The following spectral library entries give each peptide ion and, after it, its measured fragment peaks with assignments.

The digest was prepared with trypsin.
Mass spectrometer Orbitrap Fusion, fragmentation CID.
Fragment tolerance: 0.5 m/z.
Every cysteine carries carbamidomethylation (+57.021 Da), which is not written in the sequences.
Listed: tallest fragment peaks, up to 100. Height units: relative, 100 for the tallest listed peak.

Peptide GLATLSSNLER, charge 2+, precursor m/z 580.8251
171.14 2 b2
175.21 2 y1
242.13 8 b3
298.24 2
304.17 10 y2
325.24 5 b4-H2O
343.23 11 b4
344.10 2
367.37 4
393.25 2
394.47 3
410.22 5
412.32 2
417.30 7 y3
418.28 2 y3 isotope
428.31 9 a5
429.41 2
438.33 40 b5-H2O
439.31 10 b5-H2O isotope
451.21 3
456.29 29 b5
457.35 7 b5 isotope
460.36 8 y8++
464.28 3
486.70 5
487.38 5
495.92 22 y9++
496.80 3
506.75 2
507.54 2
512.53 3
515.46 2
523.98 2
525.29 15 b6-H2O
526.29 2 b6-H2O isotope
531.32 10 y4
532.28 3 y4 isotope
540.43 2
543.30 16 b6
544.31 6 b6 isotope
545.48 3
549.96 4
552.42 2
553.67 3
554.58 4
557.27 2
558.33 3
559.34 2
560.54 3
562.10 4
563.07 23
563.86 7
564.99 3
566.56 2
567.51 2
568.61 3
569.56 4
571.02 2
571.81 65 p-H2O++
572.41 45
573.49 2
594.40 2
606.24 3
612.45 3 b7-H2O
618.36 37 y5
619.33 8 y5 isotope
630.28 4 b7
662.15 2
664.47 2
669.24 3
670.23 2
687.33 2 y6-H2O
688.38 2 y6-NH3
690.48 2
699.98 2
702.17 2
703.33 3
705.43 100 y6
706.40 36 y6 isotope
707.46 5
726.06 2
735.85 2
748.23 3
770.64 2
778.29 3
818.46 26 y7
819.41 8 y7 isotope
820.35 3
839.51 2 b9-H2O
840.56 3 b9-NH3
857.45 5 b9
858.44 2 b9 isotope
919.54 19 y8
920.47 8 y8 isotope
968.47 2 b10-H2O
969.44 2
986.51 5 b10
987.42 2 b10 isotope
990.57 7 y9
991.57 2 y9 isotope
ID confidence: 99%